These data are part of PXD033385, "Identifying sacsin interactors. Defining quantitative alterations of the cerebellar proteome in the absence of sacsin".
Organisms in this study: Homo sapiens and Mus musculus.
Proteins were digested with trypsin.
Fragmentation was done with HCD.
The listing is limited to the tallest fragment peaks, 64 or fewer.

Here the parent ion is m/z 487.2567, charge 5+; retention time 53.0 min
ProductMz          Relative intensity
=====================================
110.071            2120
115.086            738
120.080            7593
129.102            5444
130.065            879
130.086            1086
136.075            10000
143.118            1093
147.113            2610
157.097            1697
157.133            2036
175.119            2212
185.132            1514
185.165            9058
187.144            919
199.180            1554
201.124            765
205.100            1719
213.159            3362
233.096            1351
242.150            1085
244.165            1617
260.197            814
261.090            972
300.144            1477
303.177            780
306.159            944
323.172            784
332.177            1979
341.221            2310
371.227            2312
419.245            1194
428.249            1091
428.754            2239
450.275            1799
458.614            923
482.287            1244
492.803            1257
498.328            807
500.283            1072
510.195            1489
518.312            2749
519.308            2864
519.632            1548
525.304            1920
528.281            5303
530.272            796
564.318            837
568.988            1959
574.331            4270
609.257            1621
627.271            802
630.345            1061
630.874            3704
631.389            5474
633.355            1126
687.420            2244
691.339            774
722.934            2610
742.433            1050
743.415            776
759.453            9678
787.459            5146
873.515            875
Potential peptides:
* DSHTSVTMEALLYKPIDRVTR (secure)
Modifications: none
Elemental formula: C105H174N30O34S
Theoretical neutral mass: 2431.2529 Da
Matched intensity: 44%
Bonds covered: 11 of 20
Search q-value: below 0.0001
Measured neutral mass: 2431.247 Da
Stretches of unproven order: D1-V6, I16-T20
Fragment ions:
- 175.119: y_1 +R
- 759.453: y_6
- 428.754: y_7++ +P
- 492.803: y_8++ +K
- 574.331: y_9++ +Y
- 630.874: y_10++ +L
- 687.420: y_11++ +L
- 458.614: y_11+++
- 722.934: y_12++ +A
- 482.287: y_12+++
- 787.459: y_13++ +E
- 525.304: y_13+++
- 568.988: y_14+++ +M
- 627.271: b_6
- 742.433: y_6-NH3
- 371.227: y_6-H2O++
- 510.195: b_5-H2O
- 609.257: b_6-H2O
- 201.124: internal-VT
- 205.100: internal-TM-CO
- 233.096: internal-TM
- 261.090: internal-ME
- 110.071: imm(H)
- 136.075: imm(Y)